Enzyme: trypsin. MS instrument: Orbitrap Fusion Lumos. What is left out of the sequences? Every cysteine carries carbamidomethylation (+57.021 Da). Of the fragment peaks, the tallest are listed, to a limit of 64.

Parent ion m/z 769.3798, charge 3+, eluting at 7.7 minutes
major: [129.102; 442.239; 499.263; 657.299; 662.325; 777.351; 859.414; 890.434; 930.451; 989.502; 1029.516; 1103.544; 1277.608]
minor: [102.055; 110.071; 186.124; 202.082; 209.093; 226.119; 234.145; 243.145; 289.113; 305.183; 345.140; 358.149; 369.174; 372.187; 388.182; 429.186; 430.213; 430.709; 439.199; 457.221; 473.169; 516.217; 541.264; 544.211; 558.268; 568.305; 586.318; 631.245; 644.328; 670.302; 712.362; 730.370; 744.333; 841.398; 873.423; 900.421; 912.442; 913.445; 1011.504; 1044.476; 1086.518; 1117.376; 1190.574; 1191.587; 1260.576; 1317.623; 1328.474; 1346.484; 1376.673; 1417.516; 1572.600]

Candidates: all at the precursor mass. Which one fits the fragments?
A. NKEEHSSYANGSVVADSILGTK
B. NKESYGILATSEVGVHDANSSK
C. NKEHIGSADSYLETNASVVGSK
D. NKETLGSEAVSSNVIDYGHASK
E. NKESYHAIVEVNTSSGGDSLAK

Answer D: NKETLGSEAVSSNVIDYGHASK. Match counts for b and y ions: 3 for A, 3 for B, 3 for C, 21 for D and 2 for E.

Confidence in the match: 98%
Fragment annotation:
| m/z | ion |
|---|---|
| 102.06 | E immonium |
| 110.07 | H immonium |
| 129.10 | y1-H2O |
| 202.08 | int SN |
| 226.12 | b2-NH3 |
| 234.15 | y2 |
| 243.15 | b2 |
| 289.11 | int SSN |
| 305.18 | y3 |
| 345.14 | int GSEA |
| 358.15 | int YGH |
| 372.19 | b3 |
| 388.18 | int VSSN |
| 429.19 | int YGHA |
| 430.21 | b8^2 |
| 442.24 | y4 |
| 499.26 | y5 |
| 568.31 | b5-H2O |
| 586.32 | b5 |
| 662.33 | y6 |
| 712.36 | b7-H2O |
| 730.37 | b7 |
| 777.35 | y7 |
| 841.40 | b8-H2O |
| 859.41 | b8 |
| 890.43 | y8 |
| 912.44 | b9-H2O |
| 930.45 | b9 |
| 989.50 | y9 |
| 1011.50 | b10-H2O |
| 1029.52 | b10 |
| 1086.52 | y10-NH3 |
| 1103.54 | y10 |
| 1190.57 | y11 |
| 1260.58 | y12-NH3 |
| 1277.61 | y12 |
| 1317.62 | b13 |
| 1376.67 | y13 |